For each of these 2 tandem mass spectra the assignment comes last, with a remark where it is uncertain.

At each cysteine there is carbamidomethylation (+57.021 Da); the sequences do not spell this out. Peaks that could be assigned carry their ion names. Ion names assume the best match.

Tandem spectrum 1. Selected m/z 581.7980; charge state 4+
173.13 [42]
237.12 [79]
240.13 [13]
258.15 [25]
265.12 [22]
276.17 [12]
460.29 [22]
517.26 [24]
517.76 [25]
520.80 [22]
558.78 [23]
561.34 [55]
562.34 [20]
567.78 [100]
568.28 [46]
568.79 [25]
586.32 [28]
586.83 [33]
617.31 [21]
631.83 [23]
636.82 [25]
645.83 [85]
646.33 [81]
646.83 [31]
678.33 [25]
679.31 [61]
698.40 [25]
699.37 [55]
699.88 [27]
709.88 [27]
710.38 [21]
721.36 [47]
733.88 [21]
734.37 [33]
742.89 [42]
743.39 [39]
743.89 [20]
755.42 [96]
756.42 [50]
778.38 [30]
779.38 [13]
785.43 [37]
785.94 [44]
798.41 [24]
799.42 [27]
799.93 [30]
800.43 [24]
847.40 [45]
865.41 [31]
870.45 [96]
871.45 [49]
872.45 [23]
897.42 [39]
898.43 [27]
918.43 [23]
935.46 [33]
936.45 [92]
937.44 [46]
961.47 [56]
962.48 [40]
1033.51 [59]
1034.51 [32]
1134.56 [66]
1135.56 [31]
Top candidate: unassigned

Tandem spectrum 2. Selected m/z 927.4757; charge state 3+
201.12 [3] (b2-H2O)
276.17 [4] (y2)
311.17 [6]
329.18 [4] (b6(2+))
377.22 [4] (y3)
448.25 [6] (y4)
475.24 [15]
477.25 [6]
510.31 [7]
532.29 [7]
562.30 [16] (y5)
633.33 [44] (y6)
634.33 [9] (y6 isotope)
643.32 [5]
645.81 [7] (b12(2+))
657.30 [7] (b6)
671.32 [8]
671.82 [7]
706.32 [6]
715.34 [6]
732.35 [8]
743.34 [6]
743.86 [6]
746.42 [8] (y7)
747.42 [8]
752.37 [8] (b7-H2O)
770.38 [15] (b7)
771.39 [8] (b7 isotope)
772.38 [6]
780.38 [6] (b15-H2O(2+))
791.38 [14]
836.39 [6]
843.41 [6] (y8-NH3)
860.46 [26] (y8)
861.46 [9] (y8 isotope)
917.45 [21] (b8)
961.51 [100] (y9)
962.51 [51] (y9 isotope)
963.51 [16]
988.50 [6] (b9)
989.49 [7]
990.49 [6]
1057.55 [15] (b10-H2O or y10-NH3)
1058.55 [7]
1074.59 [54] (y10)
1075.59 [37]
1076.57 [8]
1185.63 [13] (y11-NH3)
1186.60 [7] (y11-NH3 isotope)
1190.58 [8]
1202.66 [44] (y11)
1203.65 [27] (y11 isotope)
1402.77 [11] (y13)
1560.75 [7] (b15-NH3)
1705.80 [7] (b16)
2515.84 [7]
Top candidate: FAAEHTIFASNTSSLQITNIANATTR selected as M+1 - 0.90
Backbone bonds with an ion: 16 of 25

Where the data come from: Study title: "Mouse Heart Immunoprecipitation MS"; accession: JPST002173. The sample was prepared from Mus musculus. Proteins were subjected to digestion with trypsin. Instrument: Q Exactive. Fragment m/z values are accurate only to about 0.5.